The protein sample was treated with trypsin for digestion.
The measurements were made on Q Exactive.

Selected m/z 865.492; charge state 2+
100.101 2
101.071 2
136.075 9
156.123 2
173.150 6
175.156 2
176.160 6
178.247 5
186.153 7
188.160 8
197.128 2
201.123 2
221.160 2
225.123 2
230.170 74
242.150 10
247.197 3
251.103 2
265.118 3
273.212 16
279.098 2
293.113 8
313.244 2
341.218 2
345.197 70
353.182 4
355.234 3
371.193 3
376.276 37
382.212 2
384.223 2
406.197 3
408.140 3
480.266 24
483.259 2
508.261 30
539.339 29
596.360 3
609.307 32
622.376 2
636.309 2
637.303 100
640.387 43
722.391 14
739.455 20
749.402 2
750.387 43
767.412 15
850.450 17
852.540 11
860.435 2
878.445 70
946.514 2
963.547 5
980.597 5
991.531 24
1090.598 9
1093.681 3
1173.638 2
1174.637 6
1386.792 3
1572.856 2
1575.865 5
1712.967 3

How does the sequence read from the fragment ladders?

Charge 2+ and m/z 865.492 put the neutral mass of the precursor at 1728.969 Da.

Here is the y series, read from the C-terminus and starting from water plus a proton (19.018):
y1 376.276: +357.258 = K(+229.16)
y2 539.339: +163.063 = Y
y3 640.387: +101.048 = T
y4 739.455: +99.068 = V
y5 852.540: +113.085 = L/I
y6 980.597: +128.057 = Q
y7 1093.681: +113.084 = L/I
Beyond the last y ion, up to the whole peptide (MH+): 636.30 = a gap, not read here

With a proton (1.007) as the starting point, the b ladder from the N-terminus reads:
b1 345.197: +344.190 = D with the terminal +229.16
b2 508.261: +163.064 = Y
b3 637.303: +129.042 = E
b4 750.387: +113.084 = L/I
b5 878.445: +128.058 = Q
b6 991.531: +113.086 = L/I
b7 1090.598: +99.067 = V
Subtracting water and the last b ion from MH+: 621.37 = a gap, not read here

With a calculated mass of 1728.970 Da, (tmt)-DYELQLVTYK(tmt) is the matched peptide. The masses do not tell L from I, so that choice is not read from the ladders.

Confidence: confident
Marked peaks: immonium Q = 101.071, immonium Y = 136.075, internal VT = 201.123, intact tag = 230.170, internal LQ = 242.150, internal TY = 265.118, internal YE = 293.113, internal QLV = 341.218, b1+ = 345.197, internal ELQ-H2O = 353.182, internal LQL = 355.234, internal ELQ = 371.193, y1+ = 376.276, internal YEL = 406.197, a2+ = 480.266, b2+ = 508.261, y2+ = 539.339, a3+ = 609.307, y3-H2O+ = 622.376, b3+ = 637.303, y3+ = 640.387, a4+ = 722.391, y4+ = 739.455, b4+ = 750.387, a5+ = 850.450, y5+ = 852.540, b5-H2O+ = 860.435, b5+ = 878.445, y6+ = 980.597, b6+ = 991.531, b7+ = 1090.598, y7+ = 1093.681, b8-H2O+ = 1173.638